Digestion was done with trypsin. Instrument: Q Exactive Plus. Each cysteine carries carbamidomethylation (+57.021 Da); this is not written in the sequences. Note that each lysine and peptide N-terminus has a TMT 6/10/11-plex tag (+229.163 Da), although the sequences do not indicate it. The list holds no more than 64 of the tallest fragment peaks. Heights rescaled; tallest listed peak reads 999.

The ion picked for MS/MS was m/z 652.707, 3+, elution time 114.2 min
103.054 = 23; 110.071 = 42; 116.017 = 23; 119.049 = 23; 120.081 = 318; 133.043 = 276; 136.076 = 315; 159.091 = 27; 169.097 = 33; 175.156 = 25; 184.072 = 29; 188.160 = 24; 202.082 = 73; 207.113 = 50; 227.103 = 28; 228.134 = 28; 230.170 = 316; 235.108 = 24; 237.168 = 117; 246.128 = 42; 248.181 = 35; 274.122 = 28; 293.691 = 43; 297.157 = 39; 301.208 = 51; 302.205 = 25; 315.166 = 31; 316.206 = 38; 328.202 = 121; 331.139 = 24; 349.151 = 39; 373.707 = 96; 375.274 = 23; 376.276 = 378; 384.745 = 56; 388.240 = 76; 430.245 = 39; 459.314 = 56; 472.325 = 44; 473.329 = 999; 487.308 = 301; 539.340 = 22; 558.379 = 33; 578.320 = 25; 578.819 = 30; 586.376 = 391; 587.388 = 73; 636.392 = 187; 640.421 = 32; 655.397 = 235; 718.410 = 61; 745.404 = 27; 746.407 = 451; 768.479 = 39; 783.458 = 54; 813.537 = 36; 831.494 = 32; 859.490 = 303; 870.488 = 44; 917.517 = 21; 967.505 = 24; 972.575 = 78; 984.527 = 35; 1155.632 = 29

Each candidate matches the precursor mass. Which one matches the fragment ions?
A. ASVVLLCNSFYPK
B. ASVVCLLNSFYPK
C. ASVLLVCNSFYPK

B. b and y ions with a match: 12 for A, 14 for B and 11 for C.

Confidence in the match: 0.99
Matched peaks:
y2 473.329
b5 746.407
b4 586.376
y1 376.276
imm F 120.081
tag ion 230.170
imm Y 136.076
b6 859.490
b3 487.308
imm C(cam) 133.043
y3 636.392
y2^2+ 237.168
b7 972.575
b2 388.240
int NS 202.082
a5 718.410
a3 459.314
y4 783.458
b1 301.208
int SF-CO 207.113
y5 870.488
int CL-CO 246.128
int LNS-H2O 297.157
int NSF 349.151
y6 984.527
a4 558.379
a6 831.494
int LNS 315.166
int NS-H2O 184.072
b9-H2O 1155.632
int CL 274.122
int LN 228.134
int NSF-H2O 331.139
y6-NH3 967.505
int SF 235.108